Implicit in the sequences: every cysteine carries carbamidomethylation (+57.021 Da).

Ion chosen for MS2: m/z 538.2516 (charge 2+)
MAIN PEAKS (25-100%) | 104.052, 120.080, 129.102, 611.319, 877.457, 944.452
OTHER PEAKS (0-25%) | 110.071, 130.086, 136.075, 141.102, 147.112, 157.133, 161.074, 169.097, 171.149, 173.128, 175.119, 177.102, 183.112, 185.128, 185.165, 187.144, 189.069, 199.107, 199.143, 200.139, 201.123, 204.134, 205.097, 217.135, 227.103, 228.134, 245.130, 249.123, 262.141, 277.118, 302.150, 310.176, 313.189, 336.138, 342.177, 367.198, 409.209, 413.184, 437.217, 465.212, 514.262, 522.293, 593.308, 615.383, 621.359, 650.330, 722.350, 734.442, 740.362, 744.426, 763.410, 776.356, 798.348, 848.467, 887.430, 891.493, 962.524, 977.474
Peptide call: MGFEPFGYK
Certainty: firm, 99%
Error: +3.9 ppm
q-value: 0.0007
Residues whose order the peaks leave open: none
Annotation: y(5) = 611.319 | y(8) = 944.452 | immonium F = 120.080 | immonium M = 104.052 | y(1)-H2O = 129.102 | y(1) = 147.112 | b(2) = 189.069 | y(7) = 887.430 | y(3) = 367.198 | immonium Y = 136.075 | y(6)-H2O = 722.350 | y(6) = 740.362 | int FE = 277.118 | y(4)-NH3++ = 249.123 | y(1)-NH3 = 130.086 | y(4) = 514.262 | b(3) = 336.138 | int PFG = 302.150 | int PF = 245.130 | int GF-CO = 177.102 | a(2) = 161.074 | int PF-CO = 217.135 | y(2) = 310.176 | int GF = 205.097 | int PFGY = 465.212 | int EP-CO = 199.107 | int EP = 227.103

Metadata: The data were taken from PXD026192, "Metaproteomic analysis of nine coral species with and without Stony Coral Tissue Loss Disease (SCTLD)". Sample conditions: organism: Meandrina meandrites; material: coral nubbin (tissue with skeleton). Protease: trypsin. Spectra from Orbitrap Fusion Lumos.